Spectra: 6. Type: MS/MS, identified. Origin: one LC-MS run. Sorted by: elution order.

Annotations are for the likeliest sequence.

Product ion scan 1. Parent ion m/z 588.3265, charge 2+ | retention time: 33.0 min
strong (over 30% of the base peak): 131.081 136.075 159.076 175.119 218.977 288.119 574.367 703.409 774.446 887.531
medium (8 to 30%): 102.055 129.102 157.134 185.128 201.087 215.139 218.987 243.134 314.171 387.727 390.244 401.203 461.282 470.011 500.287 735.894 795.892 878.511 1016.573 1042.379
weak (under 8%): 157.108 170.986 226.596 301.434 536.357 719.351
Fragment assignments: 175.119 = y(1) +R; 390.244 = y(3) +SK; 461.282 = y(4) +A; 574.367 = y(5) +L; 703.409 = y(6) +E; 774.446 = y(7) +A; 387.727 = y(7) 2+; 887.531 = y(8) +L; 1016.573 = y(9) +E; 159.076 = b(2) +SA; 288.119 = b(3) +E; 401.203 = b(4) +L; 157.108 = y(1)-H2O; 131.081 = a(2); 157.134 = int(LA-CO); 185.128 = int(LA); 201.087 = int(AE); 215.139 = int(EL-CO); 243.134 = int(EL); 314.171 = int(AEL); 102.055 = imm(E)
Putative peptide: SAELAELASKR selected as M+1
Estimated confidence: very strong
Backbone bonds with an ion: 8 of 10
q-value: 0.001

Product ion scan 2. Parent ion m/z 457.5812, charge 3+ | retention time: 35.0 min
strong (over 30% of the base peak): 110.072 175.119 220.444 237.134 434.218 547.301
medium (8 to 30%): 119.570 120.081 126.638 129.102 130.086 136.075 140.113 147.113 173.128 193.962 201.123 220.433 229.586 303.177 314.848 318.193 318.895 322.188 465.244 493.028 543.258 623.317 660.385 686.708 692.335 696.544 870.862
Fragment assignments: 175.119 = y(1) +R; 303.177 = y(2) +Q; 434.218 = y(3) +M; 547.301 = y(4) +I; 660.385 = y(5) +L; 237.134 = b(2) +HV; 465.244 = b(4) +VE; 623.317 = b(6) +TG; 318.193 = b(3)-H2O; 692.335 = b(7)-H2O; 173.128 = int(SL-CO); 201.123 = int(SL); 110.072 = imm(H)
Putative peptide: HVVETGSLIMQR selected as M+1
Estimated confidence: very strong
Backbone bonds with an ion: 8 of 11
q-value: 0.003

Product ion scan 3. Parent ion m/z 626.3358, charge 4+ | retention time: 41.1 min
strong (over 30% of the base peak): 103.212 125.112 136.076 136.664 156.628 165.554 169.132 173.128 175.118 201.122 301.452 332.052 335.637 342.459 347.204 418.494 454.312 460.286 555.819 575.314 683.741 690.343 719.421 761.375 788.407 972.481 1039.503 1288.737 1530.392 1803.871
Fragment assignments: 175.118 = y(1) +R; 347.204 = y(3) +AT; 460.286 = y(4) +I; 575.314 = y(5) +D; 690.343 = y(6) +D; 761.375 = y(7) +A; 454.312 = b(4)
Putative peptide: RVVVTKDETVIVDGAGTADDIATR selected as M+1
Estimated confidence: strong
Backbone bonds with an ion: 7 of 23
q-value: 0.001

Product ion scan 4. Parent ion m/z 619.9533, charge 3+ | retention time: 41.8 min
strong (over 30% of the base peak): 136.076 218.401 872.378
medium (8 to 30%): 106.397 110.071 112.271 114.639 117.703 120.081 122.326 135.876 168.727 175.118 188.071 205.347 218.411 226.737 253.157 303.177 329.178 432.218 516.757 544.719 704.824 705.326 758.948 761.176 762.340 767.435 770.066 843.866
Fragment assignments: 175.118 = y(1) +R; 303.177 = y(2) +Q; 432.218 = y(3) +E; 516.757 = y(8) 2+; 704.824 = y(11) 2+ +NFD; 762.340 = y(12) 2+ +D; 843.866 = y(13) 2+ +Y; 872.378 = y(14) 2+ +G; 120.081 = imm(F); 136.076 = imm(Y); 705.326 = y(11) 2+ iso1
Putative peptide: LGYDNFDRELSDEQR selected as M+1
Estimated confidence: very strong
Backbone bonds with an ion: 8 of 14
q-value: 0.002

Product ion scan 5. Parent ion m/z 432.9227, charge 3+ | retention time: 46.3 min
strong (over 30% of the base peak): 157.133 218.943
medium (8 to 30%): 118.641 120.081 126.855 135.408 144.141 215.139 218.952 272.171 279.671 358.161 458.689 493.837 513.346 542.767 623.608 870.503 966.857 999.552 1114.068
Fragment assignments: 272.171 = y(2) +PR; 513.346 = y(4) +LK; 870.503 = y(7) +DLE; 999.552 = y(8) +E; 157.133 = a(2); 358.161 = int(IED)
Putative peptide: ALIEDLELKPR
Estimated confidence: strong
Backbone bonds with an ion: 4 of 10
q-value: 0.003

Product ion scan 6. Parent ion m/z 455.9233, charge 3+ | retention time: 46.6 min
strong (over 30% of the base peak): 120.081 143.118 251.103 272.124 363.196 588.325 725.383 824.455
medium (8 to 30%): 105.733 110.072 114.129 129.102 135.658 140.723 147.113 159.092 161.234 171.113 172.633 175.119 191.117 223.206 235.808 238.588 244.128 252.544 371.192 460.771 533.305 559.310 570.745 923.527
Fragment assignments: 175.119 = y(1) +R; 588.325 = y(5); 725.383 = y(6) +H; 363.196 = y(6) 2+; 824.455 = y(7) +V; 923.527 = y(8) +V; 171.113 = b(2) +AV; 143.118 = a(2); 272.124 = int(VGD); 371.192 = int(VGDV); 110.072 = imm(H); 159.092 = imm(W)
Putative peptide: AVGDVVVHGLGWR selected as M+1
Estimated confidence: strong
Backbone bonds with an ion: 6 of 12
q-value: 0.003

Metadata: The proteins had been digested by trypsin. The spectra come from Q Exactive, and fragmentation was by HCD.